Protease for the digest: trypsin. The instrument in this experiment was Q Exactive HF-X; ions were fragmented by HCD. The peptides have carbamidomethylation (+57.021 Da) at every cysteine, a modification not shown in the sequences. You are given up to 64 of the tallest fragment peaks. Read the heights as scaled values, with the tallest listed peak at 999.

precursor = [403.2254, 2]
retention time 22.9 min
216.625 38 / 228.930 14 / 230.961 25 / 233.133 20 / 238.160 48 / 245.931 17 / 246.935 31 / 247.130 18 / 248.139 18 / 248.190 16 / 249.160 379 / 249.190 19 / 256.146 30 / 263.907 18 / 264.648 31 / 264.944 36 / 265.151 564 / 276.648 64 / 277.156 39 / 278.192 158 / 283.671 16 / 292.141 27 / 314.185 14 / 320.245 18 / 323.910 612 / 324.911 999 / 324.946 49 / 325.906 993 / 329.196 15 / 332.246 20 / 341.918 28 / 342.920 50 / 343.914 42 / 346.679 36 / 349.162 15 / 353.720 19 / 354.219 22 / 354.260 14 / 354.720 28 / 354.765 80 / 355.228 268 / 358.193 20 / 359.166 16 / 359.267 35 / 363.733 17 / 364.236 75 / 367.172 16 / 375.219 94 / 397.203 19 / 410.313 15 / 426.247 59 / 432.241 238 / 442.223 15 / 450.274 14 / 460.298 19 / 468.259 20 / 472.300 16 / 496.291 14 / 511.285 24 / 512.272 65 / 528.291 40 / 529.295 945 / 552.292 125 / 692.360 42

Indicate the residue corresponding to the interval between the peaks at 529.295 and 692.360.
Observed difference: 163.065. Matching residue: tyrosine (Y). Residue mass: 163.063.

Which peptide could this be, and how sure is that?
IYPGHGR[Label:13C(6)]
Certainty: very high, 99%
Competing matches: none

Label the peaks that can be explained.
{"y4^2": 216.63, "y2": 238.16, "a2": 249.16, "y5^2": 265.15, "b2": 277.16, "internal PGH": 292.14, "y6^2": 346.68, "internal PGHG": 349.16, "y3-NH3": 358.19, "y3": 375.22, "y4": 432.24, "y5-NH3": 512.27, "y5": 529.30, "y6": 692.36}

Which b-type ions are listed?
b2.

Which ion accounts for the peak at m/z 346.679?
m/z 346.679 is y6^2: the last 6 residues (YPGHGR), charge 2+.

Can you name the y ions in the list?
y2, y3, y4, y5 and y6.

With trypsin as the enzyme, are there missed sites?
No, none.